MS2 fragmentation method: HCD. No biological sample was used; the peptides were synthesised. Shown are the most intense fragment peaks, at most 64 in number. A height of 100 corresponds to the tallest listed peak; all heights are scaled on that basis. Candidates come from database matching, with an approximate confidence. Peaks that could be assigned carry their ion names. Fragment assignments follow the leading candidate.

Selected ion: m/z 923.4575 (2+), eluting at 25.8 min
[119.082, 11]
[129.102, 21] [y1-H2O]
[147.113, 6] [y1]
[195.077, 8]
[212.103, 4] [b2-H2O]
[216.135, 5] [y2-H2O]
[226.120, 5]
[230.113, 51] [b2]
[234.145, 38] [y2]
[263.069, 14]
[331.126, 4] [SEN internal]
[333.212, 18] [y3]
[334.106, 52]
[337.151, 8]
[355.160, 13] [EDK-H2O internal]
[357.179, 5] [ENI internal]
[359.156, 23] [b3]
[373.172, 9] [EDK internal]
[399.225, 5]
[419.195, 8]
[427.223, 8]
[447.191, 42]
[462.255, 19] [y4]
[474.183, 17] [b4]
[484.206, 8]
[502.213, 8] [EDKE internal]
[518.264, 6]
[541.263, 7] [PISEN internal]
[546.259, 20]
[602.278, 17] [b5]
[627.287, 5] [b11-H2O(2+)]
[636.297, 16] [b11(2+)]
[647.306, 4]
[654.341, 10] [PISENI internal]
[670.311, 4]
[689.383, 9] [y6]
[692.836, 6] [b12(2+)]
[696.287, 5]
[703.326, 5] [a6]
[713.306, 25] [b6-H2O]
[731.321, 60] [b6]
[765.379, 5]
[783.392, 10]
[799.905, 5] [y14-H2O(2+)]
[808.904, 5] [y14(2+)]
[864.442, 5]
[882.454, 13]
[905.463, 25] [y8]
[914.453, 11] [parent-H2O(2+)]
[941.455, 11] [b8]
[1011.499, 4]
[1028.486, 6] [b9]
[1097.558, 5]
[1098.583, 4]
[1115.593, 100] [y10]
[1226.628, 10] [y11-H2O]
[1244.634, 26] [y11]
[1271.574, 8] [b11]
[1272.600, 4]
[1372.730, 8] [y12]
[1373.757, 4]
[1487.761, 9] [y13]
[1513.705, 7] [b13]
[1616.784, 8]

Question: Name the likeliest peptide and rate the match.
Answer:
* TQEDKEPISENIEVSK - 0.99